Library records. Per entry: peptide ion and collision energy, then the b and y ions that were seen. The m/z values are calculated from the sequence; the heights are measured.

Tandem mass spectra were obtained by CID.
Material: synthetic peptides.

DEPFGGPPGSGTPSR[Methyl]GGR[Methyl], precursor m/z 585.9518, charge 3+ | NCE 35
245.077 12 b_2
546.219 25 b_5
577.307 87 y_12^2
603.241 25 b_6
605.818 87 y_13^2
634.329 100 y_14^2
700.294 25 b_7
707.863 37 y_15^2
756.389 100 y_16^2

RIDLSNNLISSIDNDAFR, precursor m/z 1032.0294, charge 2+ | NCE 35
322.187 1 y_2
385.219 33 b_3
393.224 54 y_3
498.303 4 b_4
508.251 3 y_4
585.336 2 b_5
622.294 100 y_5
682.844 2 y_12^2
699.378 5 b_6
721.386 1 b_13^2
737.321 7 y_6
813.421 9 b_7
850.405 4 y_7
926.505 13 b_8
937.437 7 y_8
1024.469 19 y_9
1039.589 10 b_9
1126.621 7 b_10
1137.553 8 y_10
1213.654 5 b_11
1250.638 7 y_11
1326.738 7 b_12
1364.680 5 y_12
1441.765 99 b_13
1478.723 4 y_13
1555.807 4 b_14
1565.755 8 y_14
1670.834 45 b_15
1678.839 39 y_15
1741.871 3 b_16
1793.866 3 y_16
1888.940 6 b_17
1906.950 4 y_17

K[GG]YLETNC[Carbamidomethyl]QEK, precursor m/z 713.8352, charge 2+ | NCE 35
276.155 2 y_2
404.214 2 y_3
406.208 28 b_2
519.293 49 b_3
564.245 9 y_4
640.782 2 b_9^2
648.335 26 b_4
678.288 19 y_5
749.383 7 b_5
779.335 50 y_6
863.426 5 b_6
908.378 69 y_7
1021.462 100 y_8
1023.456 6 b_7
1151.515 5 b_8
1184.525 11 y_9
1280.558 8 b_9

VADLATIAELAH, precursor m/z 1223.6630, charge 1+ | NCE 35
399.224 6 b_4
469.241 15 y_4
470.261 15 b_5
540.278 53 y_5
571.309 19 b_6
653.362 21 y_6
684.393 38 b_7
754.409 28 y_7
755.430 32 b_8
825.446 23 y_8
884.472 100 b_9
938.531 74 y_9
997.556 72 b_10
1053.557 25 y_10
1068.594 64 b_11
1124.595 4 y_11

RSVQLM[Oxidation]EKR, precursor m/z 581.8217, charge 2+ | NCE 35
175.119 7 y_1
244.140 3 b_2
303.214 2 y_2
343.209 32 b_3
410.721 8 y_6^2
430.718 6 b_7^2
432.257 3 y_3
460.255 9 y_7^2
471.267 25 b_4
494.766 4 b_8^2
503.771 2 y_8^2
692.376 1 y_5
731.387 8 b_6
820.435 100 y_6
860.429 3 b_7
919.503 3 y_7
988.524 19 b_8
1006.535 6 y_8

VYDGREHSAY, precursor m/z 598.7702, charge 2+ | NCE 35
182.081 7 y_1
253.118 4 y_2
263.139 7 b_2
340.150 5 y_3
378.166 8 b_3
410.191 9 y_7^2
429.199 15 b_7^2
467.704 20 y_8^2
472.715 71 b_8^2
477.209 7 y_4
508.233 100 b_9^2
549.236 23 y_9^2
591.289 28 b_5
720.331 7 b_6
819.374 18 y_7
857.390 31 b_7
934.401 35 y_8
944.422 6 b_8
1015.459 3 b_9
1097.465 3 y_9

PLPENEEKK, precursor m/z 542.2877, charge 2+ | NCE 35
211.144 16 b_2
275.208 4 y_2
388.693 2 y_6^2
404.250 1 y_3
437.239 56 b_4
493.761 6 y_8^2
533.293 23 y_4
647.336 3 y_5
680.325 2 b_6
776.378 2 y_6
809.368 6 b_7
873.431 100 y_7
937.463 4 b_8
986.515 1 y_8

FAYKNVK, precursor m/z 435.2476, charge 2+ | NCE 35
147.113 6 y_1
219.113 32 b_2
246.181 2 y_2
312.661 3 b_5^2
326.195 27 y_5^2
360.224 9 y_3
362.195 33 b_6^2
382.176 7 b_3
488.319 17 y_4
510.271 2 b_4
624.314 5 b_5
651.382 100 y_5
722.420 17 y_6
723.382 23 b_6

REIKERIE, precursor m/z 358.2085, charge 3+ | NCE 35
148.060 5 y_1
261.145 2 y_2
264.169 1 b_4^2
273.648 2 y_4^2
286.151 82 b_2
328.690 12 b_5^2
337.695 15 y_5^2
394.237 100 y_6^2
399.235 33 b_3
406.741 12 b_6^2
417.246 12 y_3
463.283 12 b_7^2
527.330 6 b_4
546.288 56 y_4
674.383 5 y_5

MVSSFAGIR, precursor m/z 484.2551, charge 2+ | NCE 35
175.119 1 y_1
231.116 28 b_2
288.203 1 y_2
318.148 4 b_3
345.224 7 y_3
369.201 2 y_7^2
405.180 2 b_4
416.262 10 y_4
418.735 2 y_8^2
552.249 3 b_5
563.330 7 y_5
623.286 4 b_6
650.362 7 y_6
737.394 100 y_7
793.391 2 b_8
836.462 7 y_8

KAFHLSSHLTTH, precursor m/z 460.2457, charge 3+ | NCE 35
156.077 15 y_1
257.124 5 y_2
299.179 2 b_5^2
304.661 9 y_5^2
342.695 4 b_6^2
347.208 2 b_3
348.177 6 y_6^2
358.172 10 y_3
386.211 2 b_7^2
391.693 9 y_7^2
454.741 26 b_8^2
471.256 14 y_4
484.267 9 b_4
511.283 12 b_9^2
516.765 21 y_9^2
561.806 7 b_10^2
590.299 23 y_10^2
597.351 4 b_5
608.315 10 y_5
612.330 15 b_11^2
625.817 100 y_11^2
684.383 2 b_6
695.347 6 y_6
771.415 2 b_7
782.379 11 y_7
895.463 6 y_8

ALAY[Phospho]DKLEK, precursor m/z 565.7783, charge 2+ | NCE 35
185.128 11 b_2
256.166 4 b_3
276.155 2 y_2
389.239 4 y_3
438.199 5 y_6^2
473.718 100 y_7^2
499.195 8 b_4
517.334 11 y_4
530.260 30 y_8^2
614.222 7 b_5
632.361 13 y_5
742.317 3 b_6
855.401 4 b_7
875.391 23 y_6
946.428 81 y_7
984.444 9 b_8

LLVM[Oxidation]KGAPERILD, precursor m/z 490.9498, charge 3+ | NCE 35
227.175 22 b_2
247.129 2 y_2
258.661 1 y_4^2
326.244 11 b_3
360.213 2 y_3
365.220 5 b_7^2
371.708 47 y_6^2
407.227 2 y_7^2
413.746 4 b_8^2
473.279 16 b_4
478.268 6 b_9^2
499.785 3 y_9^2
516.314 10 y_4
556.318 2 b_10^2
573.303 15 y_10^2
601.374 2 b_5
612.860 2 b_11^2
622.837 100 y_11^2
645.357 4 y_5
669.402 1 b_12^2
679.379 19 y_12^2
729.433 17 b_7
742.409 6 y_6
870.468 2 y_8
955.528 1 b_9

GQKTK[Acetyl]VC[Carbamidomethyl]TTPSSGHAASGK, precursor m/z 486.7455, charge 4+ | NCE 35
186.087 6 b_2
228.806 2 b_6^3
282.150 1 b_7^3
291.166 1 y_3
293.171 5 b_5^2
300.151 6 y_10^3
314.182 2 b_3
333.833 15 y_11^3
342.706 19 b_6^2
357.680 1 y_8^2
362.203 1 y_4
367.516 2 y_12^3
381.866 2 b_10^3
401.196 5 y_9^2
415.230 7 b_4
420.859 22 y_13^3
422.721 14 b_7^2
433.241 4 y_5
439.887 2 b_12^3
449.723 100 y_10^2
453.882 14 y_14^3
458.894 6 b_13^3
473.245 20 b_8^2
500.246 21 y_11^2
504.581 2 b_14^3
510.584 2 y_15^3
523.769 11 b_9^2
528.260 1 b_15^3
544.267 13 y_16^3
550.770 23 y_12^2
551.939 4 b_16^3
570.299 1 y_6
572.295 4 b_10^2
580.949 9 b_17^3
585.336 12 b_5
586.965 73 y_17^3
599.956 2 b_18^3
615.811 7 b_11^2
627.321 2 y_7
629.651 2 y_18^3
630.786 55 y_13^2
659.327 2 b_12^2
680.320 11 y_14^2
684.404 10 b_6
687.838 2 b_13^2
714.353 1 y_8
801.385 1 y_9
815.896 1 y_16^2
844.435 1 b_7
898.438 4 y_10
899.431 2 b_18^2